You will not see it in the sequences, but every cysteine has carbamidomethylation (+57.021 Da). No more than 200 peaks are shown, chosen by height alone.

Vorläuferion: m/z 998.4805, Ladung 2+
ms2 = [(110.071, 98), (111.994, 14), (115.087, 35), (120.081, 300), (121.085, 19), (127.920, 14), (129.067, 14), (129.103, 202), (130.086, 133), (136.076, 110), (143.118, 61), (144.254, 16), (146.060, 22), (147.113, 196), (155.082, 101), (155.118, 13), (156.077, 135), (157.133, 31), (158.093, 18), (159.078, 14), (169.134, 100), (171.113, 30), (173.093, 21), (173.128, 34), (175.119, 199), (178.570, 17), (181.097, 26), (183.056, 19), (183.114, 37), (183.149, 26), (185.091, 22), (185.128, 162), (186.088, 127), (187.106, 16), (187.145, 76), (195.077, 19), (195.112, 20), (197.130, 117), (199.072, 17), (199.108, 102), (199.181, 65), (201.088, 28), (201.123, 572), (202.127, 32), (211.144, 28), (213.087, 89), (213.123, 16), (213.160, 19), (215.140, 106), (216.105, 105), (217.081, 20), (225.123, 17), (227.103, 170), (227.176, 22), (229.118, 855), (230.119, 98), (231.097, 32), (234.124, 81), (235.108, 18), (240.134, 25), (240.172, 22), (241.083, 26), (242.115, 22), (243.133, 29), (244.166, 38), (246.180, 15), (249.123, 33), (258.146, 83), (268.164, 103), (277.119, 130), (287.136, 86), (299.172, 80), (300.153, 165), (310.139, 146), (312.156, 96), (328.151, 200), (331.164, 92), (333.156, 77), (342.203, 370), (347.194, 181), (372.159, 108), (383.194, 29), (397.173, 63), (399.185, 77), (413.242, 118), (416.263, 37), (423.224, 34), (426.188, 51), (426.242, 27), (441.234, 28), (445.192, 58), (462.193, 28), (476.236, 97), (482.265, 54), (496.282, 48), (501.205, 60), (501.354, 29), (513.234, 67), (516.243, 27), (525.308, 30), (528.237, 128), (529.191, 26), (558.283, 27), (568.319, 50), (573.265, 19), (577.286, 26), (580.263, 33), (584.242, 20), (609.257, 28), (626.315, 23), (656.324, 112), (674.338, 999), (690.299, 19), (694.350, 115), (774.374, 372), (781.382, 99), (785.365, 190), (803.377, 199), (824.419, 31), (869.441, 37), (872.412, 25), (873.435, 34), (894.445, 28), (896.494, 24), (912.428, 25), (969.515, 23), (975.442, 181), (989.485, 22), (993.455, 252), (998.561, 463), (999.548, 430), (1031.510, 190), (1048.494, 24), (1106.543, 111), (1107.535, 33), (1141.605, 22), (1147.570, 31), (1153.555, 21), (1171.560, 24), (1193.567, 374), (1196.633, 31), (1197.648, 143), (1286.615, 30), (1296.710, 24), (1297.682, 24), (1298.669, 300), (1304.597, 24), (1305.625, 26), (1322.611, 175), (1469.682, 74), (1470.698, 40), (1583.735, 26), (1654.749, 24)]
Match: DLIANFESIW[+3.9949]EPTEAEK (90%)
Molecular formula: C89H134N20O32; Calculated monoisotopic mass: 1994.9473 Da; Precursor error: -0.4 ppm; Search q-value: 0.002; Neutral mass: 1994.946 Da; Residues the ladder does not order: D1-L2, F6-S8, A15-E16
Ion assignments: imm. F 120.081, imm. F iso1 121.085, y1-H2O+ 129.103, y1-NH3+ 130.086, y1+ 147.113, int. IA-CO 157.133, int. AN-CO 158.093, int. PT-CO 171.113, int. EA-CO 173.093, int. PT-H2O 181.097, int. IA 185.128, int. AN 186.088, int. ES-H2O 199.072, int. PT 199.108, int. LI-CO 199.181, int. EA 201.088, a2+ 201.123, a2+ iso1 202.127, int. TE-H2O 213.087, int. ES 217.081, int. EP 227.103, int. LI 227.176, b2+ 229.118, b2+ iso1 230.119, int. TE 231.097, int. FE-CO 249.123, y2-H2O+ 258.146, int. FE 277.119, int. IAN 299.172, int. EPT-H2O 310.139, int. EPT 328.151, int. ANF 333.156, b3+ 342.203, y3+ 347.194, int. PTEA 399.185, b4+ 413.242, y4+ 476.236, y5+ 577.286, y6-H2O+ 656.324, y7-H2O+ 785.365, y7+ 803.377, b8-H2O+ 872.412, y8-H2O+ 975.442, precursor-H2O++ 989.485, y8+ 993.455, y9+ 1106.543, b10+ 1193.567, b11-H2O+ 1304.597, b11+ 1322.611, y12+ 1469.682, y12+ iso1 1470.698, y13+ 1583.735, y14+ 1654.749

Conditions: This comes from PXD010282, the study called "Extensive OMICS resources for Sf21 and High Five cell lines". Species in the dataset: Spodoptera frugiperda and Trichoplusia ni. Sample conditions: strain: Sf21; material: cells; extract: tryptic peptides, high pH reversed-phase prefractionated; method: MaxQuant Andromeda peak list, HCD FTMS. Peptides were generated by digestion with trypsin. Where isotope peaks gave a fragment's charge, it was converted to its singly charged m/z.